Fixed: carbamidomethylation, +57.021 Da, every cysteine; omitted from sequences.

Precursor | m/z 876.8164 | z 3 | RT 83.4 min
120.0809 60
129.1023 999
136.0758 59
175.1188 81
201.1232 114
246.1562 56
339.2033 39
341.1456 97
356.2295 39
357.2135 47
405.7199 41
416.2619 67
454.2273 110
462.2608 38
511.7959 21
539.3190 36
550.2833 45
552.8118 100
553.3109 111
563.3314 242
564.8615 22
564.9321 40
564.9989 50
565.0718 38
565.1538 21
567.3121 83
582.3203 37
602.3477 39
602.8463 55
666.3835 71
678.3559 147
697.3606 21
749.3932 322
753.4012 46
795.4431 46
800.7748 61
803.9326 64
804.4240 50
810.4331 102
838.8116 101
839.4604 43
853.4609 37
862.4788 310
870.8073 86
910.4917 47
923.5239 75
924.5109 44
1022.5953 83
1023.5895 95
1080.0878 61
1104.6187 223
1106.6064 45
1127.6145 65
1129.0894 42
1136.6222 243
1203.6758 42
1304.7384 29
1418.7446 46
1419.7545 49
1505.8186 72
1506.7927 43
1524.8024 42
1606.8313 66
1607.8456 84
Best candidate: DLKPQN(+0.98)LLISDTGELKLADFGLAR [very likely]; or DLKPQ(+0.98)NLLISDTGELKLADFGLAR [long shot]
Localization is not certain.
Modifications: deamidation on N6; Bond coverage: 14 of 23; From protein: Cyclin-dependent kinase 14 (CDK14, O94921); Location: 256-279; Species: Homo sapiens; Precursor neutral mass: 2627.427 Da; Order not shown by the fragments: D1-L2, P4-Q5, I9-S10, D11-K16, G21-L22
Matched peaks under the best match:
- 120.0809: immonium F
- 175.1188: y1
- 201.1232: a2
- 246.1562: y2
- 339.2033: b3-H2O
- 341.1456: internal PQN(+0.98)
- 357.2135: b3
- 405.7199: b7++
- 416.2619: y4
- 454.2273: internal PQN(+0.98)L
- 462.2608: b8++
- 553.3109: b10-H2O++
- 563.3314: y5
- 567.3121: internal PQN(+0.98)LL
- 582.3203: b5
- 678.3559: y6
- 697.3606: b6
- 749.3932: y7
- 753.4012: y14++
- 800.7748: y22+++
- 810.4331: b7
- 853.4609: y16++
- 862.4788: y8
- 870.8073: p-H2O+++
- 923.5239: b8
- 1106.6064: b10-NH3
- 1127.6145: y21-H2O++
- 1136.6222: y21++

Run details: The sample was obtained from Homo sapiens. Sample conditions: strain: Jurkat; extract: K-GG peptide immunoprecipitation; method: SILAC triple labelling (light/medium/heavy), basic reversed-phase fractionation; fraction: basic reversed-phase fraction 5. The proteins had been digested by trypsin. Acquired with HCD fragmentation.